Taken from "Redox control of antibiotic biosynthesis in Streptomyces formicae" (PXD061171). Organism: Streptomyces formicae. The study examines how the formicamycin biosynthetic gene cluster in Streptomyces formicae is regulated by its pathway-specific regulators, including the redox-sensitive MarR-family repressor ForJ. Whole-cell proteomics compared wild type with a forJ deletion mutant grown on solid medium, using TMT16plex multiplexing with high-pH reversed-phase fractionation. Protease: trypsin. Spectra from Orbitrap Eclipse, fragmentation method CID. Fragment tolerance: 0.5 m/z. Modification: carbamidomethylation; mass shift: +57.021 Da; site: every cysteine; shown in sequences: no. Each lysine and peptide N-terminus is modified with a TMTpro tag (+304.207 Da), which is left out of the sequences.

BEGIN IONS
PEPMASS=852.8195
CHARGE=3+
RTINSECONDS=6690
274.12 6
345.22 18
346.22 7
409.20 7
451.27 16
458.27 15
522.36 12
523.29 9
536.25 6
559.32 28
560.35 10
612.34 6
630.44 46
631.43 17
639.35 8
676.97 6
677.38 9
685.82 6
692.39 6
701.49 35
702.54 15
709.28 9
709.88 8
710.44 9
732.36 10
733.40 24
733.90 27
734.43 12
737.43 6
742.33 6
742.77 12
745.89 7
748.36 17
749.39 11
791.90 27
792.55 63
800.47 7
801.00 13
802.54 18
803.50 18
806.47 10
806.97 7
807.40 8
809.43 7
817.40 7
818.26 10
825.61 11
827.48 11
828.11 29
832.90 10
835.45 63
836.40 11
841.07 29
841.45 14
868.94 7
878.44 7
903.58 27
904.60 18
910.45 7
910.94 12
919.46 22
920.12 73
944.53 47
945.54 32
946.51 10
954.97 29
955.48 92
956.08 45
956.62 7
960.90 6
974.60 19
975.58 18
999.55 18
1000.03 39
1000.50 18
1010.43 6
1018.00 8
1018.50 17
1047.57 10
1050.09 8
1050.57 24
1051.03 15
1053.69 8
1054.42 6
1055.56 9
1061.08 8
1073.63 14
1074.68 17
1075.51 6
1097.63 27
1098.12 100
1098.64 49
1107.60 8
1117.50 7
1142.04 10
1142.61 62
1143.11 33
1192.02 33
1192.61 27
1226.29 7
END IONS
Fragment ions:
b21++: 1142.61
b7: 944.53
y6: 630.44
b18++: 1000.03
y7: 701.49
b22++: 1192.02
b7 isotope: 945.54
y5: 559.32
b13++: 791.90
y9: 903.58
b20-H2O++: 1097.63
b12-H2O++: 733.40
b19++: 1050.57
y10: 974.60
y9 isotope: 904.60
y3: 345.22
y8: 802.54
b5: 748.36
y6 isotope: 631.43
y7 isotope: 702.54
y4: 458.27
y11: 1073.63
b6-H2O or b14++: 827.48
b5 isotope: 749.39
y5 isotope: 560.35
y21++: 1047.57
y16++: 806.97
y6-H2O: 612.34
b11-H2O++: 676.97
b11++: 685.82
y2: 274.12
Peptide call: TGGPMPVPLESLVATTAATLAVR (90%)
Mods: only the fixed ones | Calculated mass: 2555.4317 Da | Mass error: +1.9 ppm | Cleavages seen: 15 of 22 | Protein's organism: Streptomyces formicae | Neutral mass: 2555.437 Da | Stretches of unproven order: T1-G2, G3-M5, P6-V7, P8-S11